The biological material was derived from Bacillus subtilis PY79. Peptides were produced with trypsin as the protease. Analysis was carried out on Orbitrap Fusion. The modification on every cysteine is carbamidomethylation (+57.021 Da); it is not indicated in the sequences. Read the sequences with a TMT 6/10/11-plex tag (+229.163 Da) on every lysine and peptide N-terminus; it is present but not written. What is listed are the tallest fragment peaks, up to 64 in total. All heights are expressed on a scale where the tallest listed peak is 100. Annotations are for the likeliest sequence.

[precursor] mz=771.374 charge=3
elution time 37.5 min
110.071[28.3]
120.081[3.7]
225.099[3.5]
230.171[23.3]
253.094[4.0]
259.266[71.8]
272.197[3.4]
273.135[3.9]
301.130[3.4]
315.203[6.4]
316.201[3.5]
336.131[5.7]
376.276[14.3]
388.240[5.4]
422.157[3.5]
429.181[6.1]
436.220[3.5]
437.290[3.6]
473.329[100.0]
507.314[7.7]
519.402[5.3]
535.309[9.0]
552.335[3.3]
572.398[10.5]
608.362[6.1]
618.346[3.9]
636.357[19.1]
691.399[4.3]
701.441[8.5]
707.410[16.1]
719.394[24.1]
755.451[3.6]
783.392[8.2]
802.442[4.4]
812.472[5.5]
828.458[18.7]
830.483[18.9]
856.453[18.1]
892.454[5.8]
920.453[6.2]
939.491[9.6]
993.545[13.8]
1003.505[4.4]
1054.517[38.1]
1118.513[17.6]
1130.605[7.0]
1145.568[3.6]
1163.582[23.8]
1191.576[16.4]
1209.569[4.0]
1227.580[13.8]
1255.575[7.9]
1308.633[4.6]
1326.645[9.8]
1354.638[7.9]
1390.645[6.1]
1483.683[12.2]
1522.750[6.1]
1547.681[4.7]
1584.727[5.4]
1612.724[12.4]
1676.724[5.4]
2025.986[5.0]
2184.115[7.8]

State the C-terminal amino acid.
Lysine, K.

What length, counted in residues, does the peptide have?
Residue count: 15.

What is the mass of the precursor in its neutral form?
A neutral mass of 2311.100 Da follows from (m/z − 1.00728) × 3.

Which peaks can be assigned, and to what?
376.276: y1; 473.329: y2; 572.398: y3; 701.441: y4; 830.483: y5; 993.545: y6; 1130.605: y7; 388.240: b2; 535.309: b3; 636.357: b4; 783.392: b5; 920.453: b6; 812.472: y5-18; 618.346: b4-18; 719.394: b5-64; 856.453: b6-64; 1118.513: b8-64; 1255.575: b9-64; 1547.681: b11-64; 1676.724: b12-64; 507.314: a3; 608.362: a4; 892.454: a6; 422.157: internal YEE; 110.071: immonium H; 120.081: immonium F; 230.171: whole tag

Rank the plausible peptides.
GTFTM[Oxidation]HM[Oxidation]DHYEEVPK [very strong]